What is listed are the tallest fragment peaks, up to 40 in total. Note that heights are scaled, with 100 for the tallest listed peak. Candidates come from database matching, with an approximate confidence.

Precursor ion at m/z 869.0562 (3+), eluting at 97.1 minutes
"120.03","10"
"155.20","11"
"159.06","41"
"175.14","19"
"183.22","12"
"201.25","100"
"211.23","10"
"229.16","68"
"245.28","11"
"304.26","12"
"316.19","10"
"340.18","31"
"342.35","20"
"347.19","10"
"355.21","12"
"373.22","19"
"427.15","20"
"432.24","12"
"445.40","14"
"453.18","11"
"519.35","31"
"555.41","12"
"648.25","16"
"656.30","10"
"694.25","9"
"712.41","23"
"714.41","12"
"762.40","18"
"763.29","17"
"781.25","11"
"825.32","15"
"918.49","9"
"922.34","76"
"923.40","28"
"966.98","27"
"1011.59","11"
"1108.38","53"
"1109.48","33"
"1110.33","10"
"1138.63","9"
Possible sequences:
- DILSDEPGMSPLEIWC(+57.02)NESQER (99%)
Modifications: carbamidomethylation on C16
Theoretical neutral mass: 2604.1472 Da
Mass error: -0.2 ppm
Matched intensity: 65%
Residues the ladder does not order: D1-I2, S4-E6, G8-S10, P11-I14
Peak identities: y1+ 175.14, y2+ 304.26, y3+ 432.24, y4+ 519.35, y5+ 648.25, y6+ 762.40, y7+ 922.34, y8+ 1108.38, y12++ 781.25, y15++ 918.49, y16++ 966.98, b2+ 229.16, b3+ 342.35, a2+ 201.25, imm. W 159.06, y7+ isotope 923.40, y8+ isotope 1109.48

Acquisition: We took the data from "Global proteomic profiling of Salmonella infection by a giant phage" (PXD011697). In terms of species, the sample is from Salmonella phage SPN3US. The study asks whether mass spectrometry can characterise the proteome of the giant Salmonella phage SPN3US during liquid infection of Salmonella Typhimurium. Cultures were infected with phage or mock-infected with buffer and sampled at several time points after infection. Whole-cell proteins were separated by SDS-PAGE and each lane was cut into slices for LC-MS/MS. Conditions of this sample: material: cells; medium: M9CA medium with glucose. The enzyme used for digestion was trypsin. Spectra from Orbitrap Fusion Lumos. Fragments were measured at unit resolution, so match them within 0.5 m/z.